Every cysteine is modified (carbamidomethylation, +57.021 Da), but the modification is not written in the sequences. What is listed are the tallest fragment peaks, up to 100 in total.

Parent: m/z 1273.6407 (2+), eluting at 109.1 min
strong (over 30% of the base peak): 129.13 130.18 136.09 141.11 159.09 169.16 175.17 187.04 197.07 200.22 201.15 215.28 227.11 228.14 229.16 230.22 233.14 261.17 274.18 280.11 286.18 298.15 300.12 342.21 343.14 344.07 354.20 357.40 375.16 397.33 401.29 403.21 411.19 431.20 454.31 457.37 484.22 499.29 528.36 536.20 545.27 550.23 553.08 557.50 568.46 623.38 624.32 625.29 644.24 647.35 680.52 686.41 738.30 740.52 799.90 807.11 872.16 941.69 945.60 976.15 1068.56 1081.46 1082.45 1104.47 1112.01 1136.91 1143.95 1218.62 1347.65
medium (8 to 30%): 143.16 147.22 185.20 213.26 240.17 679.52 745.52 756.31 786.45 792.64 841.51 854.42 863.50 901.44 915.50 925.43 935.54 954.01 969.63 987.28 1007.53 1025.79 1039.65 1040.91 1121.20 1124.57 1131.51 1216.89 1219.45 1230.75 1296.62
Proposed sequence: FLGIGPMDLAALENGALVLDCSNR
Estimated probability: 90%
Modified residues: only the fixed ones; Monoisotopic mass: 2545.2669 Da; Matched intensity: 13%; Bond coverage: 8 of 23; From protein: Probable allantoicase (alc, I7FL39); Taxon: Mycolicibacterium smegmatis; Residues the ladder does not order: F1-L2, G3-I4, G5-L12, G15-L17, V18-D20, C21-N23
Identified fragments: y1 = 175.17 | a2 = 233.14 | b2 = 261.17 | b4 = 431.20 | y4 = 536.20 | y7 = 863.50 | b11-18 = 1068.56 | y10 = 1104.47 | y11 = 1218.62 | y11 isotope = 1219.45 | y12 = 1347.65

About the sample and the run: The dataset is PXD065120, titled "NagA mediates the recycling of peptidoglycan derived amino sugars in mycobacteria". The analysed material came from Mycolicibacterium smegmatis. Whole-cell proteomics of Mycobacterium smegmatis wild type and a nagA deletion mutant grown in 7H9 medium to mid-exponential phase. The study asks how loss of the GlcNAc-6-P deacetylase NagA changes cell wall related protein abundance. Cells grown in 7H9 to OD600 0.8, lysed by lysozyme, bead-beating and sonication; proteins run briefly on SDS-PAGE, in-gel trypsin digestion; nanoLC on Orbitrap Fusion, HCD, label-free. Sample details: material: whole cells; medium: Middlebrook 7H9; time: mid-exponential phase (OD600 0.8); genotype: wild type. enzyme=trypsin. MS used: Orbitrap Fusion. Fragment m/z values are accurate only to about 0.5.